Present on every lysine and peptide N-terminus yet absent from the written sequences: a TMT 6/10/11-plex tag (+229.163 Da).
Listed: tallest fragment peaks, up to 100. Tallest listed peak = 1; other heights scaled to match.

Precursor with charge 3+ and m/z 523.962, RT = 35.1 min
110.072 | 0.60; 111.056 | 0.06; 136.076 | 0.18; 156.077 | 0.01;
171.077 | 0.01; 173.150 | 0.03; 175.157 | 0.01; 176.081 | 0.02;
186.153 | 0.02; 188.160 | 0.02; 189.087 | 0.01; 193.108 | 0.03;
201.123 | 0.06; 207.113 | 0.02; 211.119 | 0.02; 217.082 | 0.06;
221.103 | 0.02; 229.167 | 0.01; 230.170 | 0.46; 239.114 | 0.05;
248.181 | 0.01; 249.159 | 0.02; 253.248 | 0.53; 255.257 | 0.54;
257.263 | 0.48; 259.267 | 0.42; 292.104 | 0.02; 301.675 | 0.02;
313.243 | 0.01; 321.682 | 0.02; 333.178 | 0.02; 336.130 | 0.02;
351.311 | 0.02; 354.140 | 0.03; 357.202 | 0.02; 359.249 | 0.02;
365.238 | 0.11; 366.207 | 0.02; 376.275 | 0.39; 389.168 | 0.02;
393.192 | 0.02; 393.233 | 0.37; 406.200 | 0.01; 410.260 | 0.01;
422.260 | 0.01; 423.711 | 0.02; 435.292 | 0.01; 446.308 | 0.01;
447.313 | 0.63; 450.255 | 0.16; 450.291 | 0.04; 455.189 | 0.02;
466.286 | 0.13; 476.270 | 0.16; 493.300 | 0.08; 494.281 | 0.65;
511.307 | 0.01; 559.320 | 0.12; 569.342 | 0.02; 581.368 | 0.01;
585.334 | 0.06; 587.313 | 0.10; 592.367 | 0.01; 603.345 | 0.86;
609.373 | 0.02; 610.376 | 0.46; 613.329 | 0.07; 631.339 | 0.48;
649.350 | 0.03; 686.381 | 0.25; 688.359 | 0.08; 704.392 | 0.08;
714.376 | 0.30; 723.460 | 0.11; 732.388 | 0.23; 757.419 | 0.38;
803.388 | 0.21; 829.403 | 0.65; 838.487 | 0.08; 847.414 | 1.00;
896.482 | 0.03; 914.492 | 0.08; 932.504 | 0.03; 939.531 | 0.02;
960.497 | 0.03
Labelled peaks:
m/z 110.07: immonium H
m/z 136.08: immonium Y
m/z 189.09: internal-TD-CO
m/z 211.12: internal-TH-CO
m/z 217.08: internal-TD
m/z 221.10: internal-TH-H2O
m/z 230.17: whole tag
m/z 239.11: internal-TH
m/z 336.13: internal-HTD-H2O
m/z 354.14: internal-HTD
m/z 359.25: y1-NH3
m/z 365.24: a1
m/z 376.28: y1
m/z 393.23: b1
m/z 447.31: y2
m/z 455.19: internal-THTD
m/z 466.29: a2
m/z 476.27: b2-H2O
m/z 494.28: b2
m/z 592.37: y3-H2O
m/z 603.35: a3
m/z 610.38: y3
m/z 613.33: b3-H2O
m/z 631.34: b3
m/z 704.39: a4
m/z 714.38: b4-H2O
m/z 723.46: y4
m/z 732.39: b4
m/z 829.40: b5-H2O
m/z 838.49: y5
m/z 847.41: b5
m/z 932.50: a6
m/z 939.53: y6
m/z 960.50: b6
Possible peptides:
- YTHTDIYAK (confidence 0.99)
PTMs: only the fixed ones
Calculated mass: 1568.8604 Da
Backbone bonds with an ion: 8 of 8
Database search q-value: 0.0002
From protein: Uncharacterized GPI-anchored protein At5g19230-like domain-containing protein (KIW84_030485, A0A9D4XPV0)
Residues: 128-136

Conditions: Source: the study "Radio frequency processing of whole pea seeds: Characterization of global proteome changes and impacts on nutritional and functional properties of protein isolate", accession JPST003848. Sampled organism(s): Lathyrus oleraceus subsp. oleraceus. Experimental condition: material: seed protein isolate. Enzyme: trypsin. The experiment used Q Exactive as its mass spectrometer.